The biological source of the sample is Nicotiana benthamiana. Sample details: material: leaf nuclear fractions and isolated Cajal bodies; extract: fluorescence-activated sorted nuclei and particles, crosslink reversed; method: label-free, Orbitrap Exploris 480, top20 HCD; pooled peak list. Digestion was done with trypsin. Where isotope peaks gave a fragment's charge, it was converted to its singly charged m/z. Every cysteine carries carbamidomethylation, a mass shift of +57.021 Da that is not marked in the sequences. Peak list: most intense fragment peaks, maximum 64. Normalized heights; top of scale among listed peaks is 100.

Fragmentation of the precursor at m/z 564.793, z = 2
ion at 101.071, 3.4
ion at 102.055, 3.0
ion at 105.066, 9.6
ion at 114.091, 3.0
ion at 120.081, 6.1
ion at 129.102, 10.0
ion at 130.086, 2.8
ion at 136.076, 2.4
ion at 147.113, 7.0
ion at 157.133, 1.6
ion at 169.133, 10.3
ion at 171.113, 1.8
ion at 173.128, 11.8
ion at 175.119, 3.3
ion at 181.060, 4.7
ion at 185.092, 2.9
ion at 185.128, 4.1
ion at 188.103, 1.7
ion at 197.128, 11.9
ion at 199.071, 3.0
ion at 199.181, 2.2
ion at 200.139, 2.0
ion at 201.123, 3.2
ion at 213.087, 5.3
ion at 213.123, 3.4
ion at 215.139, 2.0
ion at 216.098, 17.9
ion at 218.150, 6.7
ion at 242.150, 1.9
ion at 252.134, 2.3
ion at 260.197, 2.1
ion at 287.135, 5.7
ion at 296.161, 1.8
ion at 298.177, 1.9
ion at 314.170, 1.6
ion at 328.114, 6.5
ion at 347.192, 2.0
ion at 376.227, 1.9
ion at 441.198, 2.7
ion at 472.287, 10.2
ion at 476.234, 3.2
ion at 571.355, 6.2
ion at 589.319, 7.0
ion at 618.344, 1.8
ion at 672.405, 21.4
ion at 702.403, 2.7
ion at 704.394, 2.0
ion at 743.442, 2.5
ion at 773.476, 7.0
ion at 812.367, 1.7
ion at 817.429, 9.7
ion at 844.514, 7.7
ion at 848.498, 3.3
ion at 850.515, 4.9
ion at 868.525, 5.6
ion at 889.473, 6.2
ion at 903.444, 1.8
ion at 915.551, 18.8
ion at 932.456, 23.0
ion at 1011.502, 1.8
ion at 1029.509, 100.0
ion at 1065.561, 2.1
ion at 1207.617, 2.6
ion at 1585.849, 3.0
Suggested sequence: VPDDILEEAK [99%]
Matched intensity: 52%
Bond coverage: 9 of 9
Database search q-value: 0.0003
Measured neutral mass: 1127.571 Da
Order taken from the database: none
Identified fragments:
ion at 101.071, 3.4 unassigned
ion at 102.055, 3.0 immonium E
ion at 105.066, 9.6 unassigned
ion at 114.091, 3.0 unassigned
ion at 120.081, 6.1 unassigned
ion at 129.102, 10.0 y1-H2O
ion at 130.086, 2.8 y1-NH3
ion at 136.076, 2.4 unassigned
ion at 147.113, 7.0 y1
ion at 157.133, 1.6 unassigned
ion at 169.133, 10.3 a2
ion at 171.113, 1.8 unassigned
ion at 173.128, 11.8 unassigned
ion at 175.119, 3.3 unassigned
ion at 181.060, 4.7 unassigned
ion at 185.092, 2.9 int PD-CO
ion at 185.128, 4.1 unassigned
ion at 188.103, 1.7 unassigned
ion at 197.128, 11.9 b2
ion at 199.071, 3.0 unassigned
ion at 199.181, 2.2 unassigned
ion at 200.139, 2.0 y2-H2O
ion at 201.123, 3.2 y2-NH3
ion at 213.087, 5.3 int PD
ion at 213.123, 3.4 unassigned
ion at 215.139, 2.0 unassigned
ion at 216.098, 17.9 unassigned
ion at 218.150, 6.7 y2
ion at 242.150, 1.9 unassigned
ion at 252.134, 2.3 unassigned
ion at 260.197, 2.1 unassigned
ion at 287.135, 5.7 unassigned
ion at 296.161, 1.8 unassigned
ion at 298.177, 1.9 unassigned
ion at 314.170, 1.6 unassigned
ion at 328.114, 6.5 int PDD
ion at 347.192, 2.0 y3
ion at 376.227, 1.9 unassigned
ion at 441.198, 2.7 int PDDI
ion at 472.287, 10.2 unassigned
ion at 476.234, 3.2 y4
ion at 571.355, 6.2 unassigned
ion at 589.319, 7.0 y5
ion at 618.344, 1.8 unassigned
ion at 672.405, 21.4 unassigned
ion at 702.403, 2.7 y6
ion at 704.394, 2.0 unassigned
ion at 743.442, 2.5 unassigned
ion at 773.476, 7.0 unassigned
ion at 812.367, 1.7 unassigned
ion at 817.429, 9.7 y7
ion at 844.514, 7.7 unassigned
ion at 848.498, 3.3 unassigned
ion at 850.515, 4.9 unassigned
ion at 868.525, 5.6 unassigned
ion at 889.473, 6.2 unassigned
ion at 903.444, 1.8 unassigned
ion at 915.551, 18.8 unassigned
ion at 932.456, 23.0 y8
ion at 1011.502, 1.8 y9-H2O
ion at 1029.509, 100.0 y9
ion at 1065.561, 2.1 unassigned
ion at 1207.617, 2.6 unassigned
ion at 1585.849, 3.0 unassigned